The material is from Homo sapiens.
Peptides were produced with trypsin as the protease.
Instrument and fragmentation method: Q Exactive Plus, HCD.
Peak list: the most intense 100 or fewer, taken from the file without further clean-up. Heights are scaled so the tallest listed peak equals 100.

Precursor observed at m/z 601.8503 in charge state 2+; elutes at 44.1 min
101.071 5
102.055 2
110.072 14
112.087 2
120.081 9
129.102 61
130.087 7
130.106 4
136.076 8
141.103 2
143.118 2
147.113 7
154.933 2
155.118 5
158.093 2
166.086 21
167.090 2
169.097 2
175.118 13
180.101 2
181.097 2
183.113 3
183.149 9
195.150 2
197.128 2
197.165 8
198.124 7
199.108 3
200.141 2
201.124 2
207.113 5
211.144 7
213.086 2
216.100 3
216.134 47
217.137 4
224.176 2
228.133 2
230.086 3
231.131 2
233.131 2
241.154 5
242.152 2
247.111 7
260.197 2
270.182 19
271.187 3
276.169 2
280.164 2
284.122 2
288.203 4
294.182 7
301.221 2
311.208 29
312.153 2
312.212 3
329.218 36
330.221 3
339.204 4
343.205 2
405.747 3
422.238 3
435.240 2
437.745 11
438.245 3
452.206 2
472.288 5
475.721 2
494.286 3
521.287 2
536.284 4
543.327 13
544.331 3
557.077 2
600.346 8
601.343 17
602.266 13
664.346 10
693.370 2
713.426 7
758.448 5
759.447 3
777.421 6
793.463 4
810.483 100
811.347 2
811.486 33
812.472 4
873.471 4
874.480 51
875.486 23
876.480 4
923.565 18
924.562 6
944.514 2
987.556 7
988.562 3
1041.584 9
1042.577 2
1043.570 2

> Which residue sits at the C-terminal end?
Arginine, R.

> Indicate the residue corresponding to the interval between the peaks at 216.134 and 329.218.
Observed difference: 113.084. Matching residue: leucine or isoleucine (L/I). Residue mass: 113.084.

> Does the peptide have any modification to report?
Yes, the peptide bears oxidation on M9.

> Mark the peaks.
175.118 y1 +R, 435.240 y3 +IM[+15.9949], 536.284 y4 +T, 664.346 y5 +Q, 777.421 y6 +L, 874.480 y7 +P, 437.745 y7^2+, 987.556 y8 +L, 494.286 y8^2+, 216.134 b2 +SK, 329.218 b3 +L, 270.182 b5^2+ +PL, 158.093 y1-NH3, 472.288 y4-CH4SO, 600.346 y5-CH4SO, 713.426 y6-CH4SO, 810.483 y7-CH4SO, 405.747 y7-CH4SO^2+, 923.565 y8-CH4SO, 198.124 b2-H2O, 199.108 b2-NH3, 311.208 b3-H2O, 301.221 a3, 339.204 internal-PLQ, 101.071 immonium Q, 112.087 immonium R-NH3, 217.137 b2 13C, 312.212 b3-H2O 13C, 330.221 b3 13C, 438.245 y7^2+ 13C, 811.486 y7-CH4SO 13C, 875.486 y7 13C, 924.562 y8-CH4SO 13C, 988.562 y8 13C

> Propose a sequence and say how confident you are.
SKLPLQTIM[+15.9949]R
How sure: 0.99

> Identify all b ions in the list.
b2, b3 and b5.

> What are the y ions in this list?
y1, y3, y4, y5, y6, y7 and y8.